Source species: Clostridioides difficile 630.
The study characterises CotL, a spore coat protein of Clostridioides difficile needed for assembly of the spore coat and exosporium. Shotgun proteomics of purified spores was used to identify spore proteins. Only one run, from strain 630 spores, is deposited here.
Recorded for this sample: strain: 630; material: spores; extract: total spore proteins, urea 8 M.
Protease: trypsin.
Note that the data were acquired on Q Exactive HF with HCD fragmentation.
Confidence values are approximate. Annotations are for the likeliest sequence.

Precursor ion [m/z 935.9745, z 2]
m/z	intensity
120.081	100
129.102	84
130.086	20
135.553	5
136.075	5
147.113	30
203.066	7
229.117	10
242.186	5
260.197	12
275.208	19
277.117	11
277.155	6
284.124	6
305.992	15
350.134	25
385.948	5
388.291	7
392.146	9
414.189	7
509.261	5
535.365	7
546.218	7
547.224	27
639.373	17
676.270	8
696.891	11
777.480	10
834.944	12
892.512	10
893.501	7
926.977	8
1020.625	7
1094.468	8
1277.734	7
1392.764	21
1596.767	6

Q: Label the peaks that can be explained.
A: 147.113 y1 +K | 275.208 y2 +K | 388.291 y3 +L | 535.365 y4 +F | 777.480 y6 +IE | 892.512 y7 +D | 1020.625 y8 +K | 1277.734 y11 +GSL | 639.373 y11++ | 1392.764 y12 +N(deam) | 696.891 y12++ | 834.944 y14++ +FE | 203.066 b2 +SD | 350.134 b3 +F | 1094.468 b10 | 1596.767 b14 | 129.102 y1-H2O | 130.086 y1-NH3 | 926.977 prec-H2O++ | 229.117 internal DI | 242.186 internal LK | 277.117 internal FE | 392.146 internal DFE | 120.081 immonium F

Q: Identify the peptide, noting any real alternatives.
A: SDFEN(deam)GSLKDIEFLKK
Confidence: 0.99

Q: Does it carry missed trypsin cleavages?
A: Yes: after K9 and K15 (2 in all).

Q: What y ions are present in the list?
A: y1, y2, y3, y4, y6, y7, y8, y11, y12 and y14.

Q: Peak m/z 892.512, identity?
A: The ion y7 gives the peak at m/z 892.512; it corresponds to the last 7 residues (DIEFLKK), charge 1+.

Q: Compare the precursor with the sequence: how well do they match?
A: With a calculated m/z of 935.9753, the error comes to -0.8 ppm.